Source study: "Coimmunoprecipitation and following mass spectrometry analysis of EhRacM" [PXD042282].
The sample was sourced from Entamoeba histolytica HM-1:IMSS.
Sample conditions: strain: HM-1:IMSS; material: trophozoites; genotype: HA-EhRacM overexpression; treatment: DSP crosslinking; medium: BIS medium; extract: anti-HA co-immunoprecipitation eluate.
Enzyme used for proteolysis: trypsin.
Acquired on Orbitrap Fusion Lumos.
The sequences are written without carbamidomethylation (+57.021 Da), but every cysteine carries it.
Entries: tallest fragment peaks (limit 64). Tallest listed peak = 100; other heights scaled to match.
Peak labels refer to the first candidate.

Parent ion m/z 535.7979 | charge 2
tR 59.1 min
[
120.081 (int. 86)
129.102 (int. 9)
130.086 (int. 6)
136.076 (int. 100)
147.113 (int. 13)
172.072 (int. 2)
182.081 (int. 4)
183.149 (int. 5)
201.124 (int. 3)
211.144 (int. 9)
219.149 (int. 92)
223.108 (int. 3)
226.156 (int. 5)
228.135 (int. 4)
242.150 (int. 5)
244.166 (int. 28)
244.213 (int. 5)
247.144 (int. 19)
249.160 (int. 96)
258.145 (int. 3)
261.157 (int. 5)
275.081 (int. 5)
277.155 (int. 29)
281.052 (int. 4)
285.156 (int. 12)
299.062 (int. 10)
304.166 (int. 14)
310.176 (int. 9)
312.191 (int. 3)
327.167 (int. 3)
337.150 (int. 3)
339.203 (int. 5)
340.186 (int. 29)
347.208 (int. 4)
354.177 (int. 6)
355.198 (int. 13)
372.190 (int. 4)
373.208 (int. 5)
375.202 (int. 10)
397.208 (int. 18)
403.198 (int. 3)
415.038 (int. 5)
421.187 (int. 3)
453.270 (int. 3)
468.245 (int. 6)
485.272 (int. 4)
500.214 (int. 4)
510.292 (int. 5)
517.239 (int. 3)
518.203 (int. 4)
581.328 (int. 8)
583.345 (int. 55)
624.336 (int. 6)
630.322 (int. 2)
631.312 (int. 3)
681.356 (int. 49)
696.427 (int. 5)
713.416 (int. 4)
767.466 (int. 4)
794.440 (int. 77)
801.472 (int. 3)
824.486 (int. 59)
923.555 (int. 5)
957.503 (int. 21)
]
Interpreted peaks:
y1 +K	147.11
y2 +Y	310.18
y3 +S	397.21
y4 +L	510.29
y5 +N	624.34
y6 +G	681.36
y7 +I	794.44
y8 +Y	957.50
b2 +LY	277.16
y1-H2O	129.10
y1-NH3	130.09
a2	249.16
internal-GN	172.07
internal-LS	201.12
internal-NL	228.14
internal-IGN	285.16
internal-GNLS	372.19
immonium Y	136.08
Best match: LYIGNLSYK
Probability correct: 0.99
Elemental formula: C51H79N11O14 | Theoretical neutral mass: 1069.5808 Da | Explained intensity: 45% | Bonds covered: 8 of 8 | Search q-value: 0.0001 | Organism: Entamoeba histolytica | Precursor neutral mass: 1069.581 Da | Residues whose order the peaks leave open: none
Likely also present: FVGAIPIEPK [z=2] - y2 244.17, b2 247.14, b3 304.17, y3 373.21, b4 375.20, y5 583.35, y6 696.43, y7 767.47, y8 824.49, y9 923.56